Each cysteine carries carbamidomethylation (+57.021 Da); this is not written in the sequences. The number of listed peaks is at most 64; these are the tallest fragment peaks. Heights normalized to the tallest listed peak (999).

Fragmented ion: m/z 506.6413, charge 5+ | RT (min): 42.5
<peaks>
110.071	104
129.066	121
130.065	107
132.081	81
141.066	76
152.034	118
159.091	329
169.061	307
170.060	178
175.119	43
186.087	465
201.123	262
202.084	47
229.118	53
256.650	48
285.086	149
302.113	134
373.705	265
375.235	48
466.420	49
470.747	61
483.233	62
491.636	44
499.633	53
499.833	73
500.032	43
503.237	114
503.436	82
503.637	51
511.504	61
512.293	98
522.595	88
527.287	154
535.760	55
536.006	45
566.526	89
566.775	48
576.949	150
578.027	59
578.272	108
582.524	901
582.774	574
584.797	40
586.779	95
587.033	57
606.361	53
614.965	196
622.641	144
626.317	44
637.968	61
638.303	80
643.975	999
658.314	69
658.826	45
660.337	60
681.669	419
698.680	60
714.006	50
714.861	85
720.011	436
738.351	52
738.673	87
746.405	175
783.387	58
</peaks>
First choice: GQWDLSNYHLM[Oxidation]DLGHPHHSIR
Reliability: 99%
Modified residues: oxidation on M11 | Matched intensity: 58% | Bond coverage: 16 of 20 | Source protein: C-Jun-amino-terminal kinase-interacting protein 3 (MAPK8IP3, Q9UPT6) | Protein positions: 1030-1050 | Organism: Homo sapiens | Observed mass: 2528.170 Da | Residues the ladder does not order: G1-Q2, G14-H15, P16-H17, S19-I20
Annotation: 110.071 = H immonium | 159.091 = W immonium | 169.061 = b2-17 | 175.119 = y1 | 186.087 = b2 | 201.123 = int. LS | 202.084 = int. SN | 229.118 = int. DL | 256.650 = y4^2+ | 302.113 = int. WD | 373.705 = y6^2+ | 375.235 = y3 | 470.747 = y8^2+ | 503.237 = parent-17^5+ | 503.436 = parent-17^5+ isotope | 503.637 = parent-17^5+ 2nd isotope | 512.293 = y4 | 522.595 = y13^3+ | 527.287 = y9^2+ | 576.949 = y14^3+ | 584.797 = y10^2+ | 614.965 = y15^3+ | 626.317 = y11-64^2+ | 643.975 = y16^3+ | 658.314 = y11^2+ | 681.669 = y17^3+ | 714.861 = y12^2+ | 720.011 = y18^3+ | 746.405 = y6 | 783.387 = y13^2+

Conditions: Source species: Homo sapiens. Fragmentation used: HCD.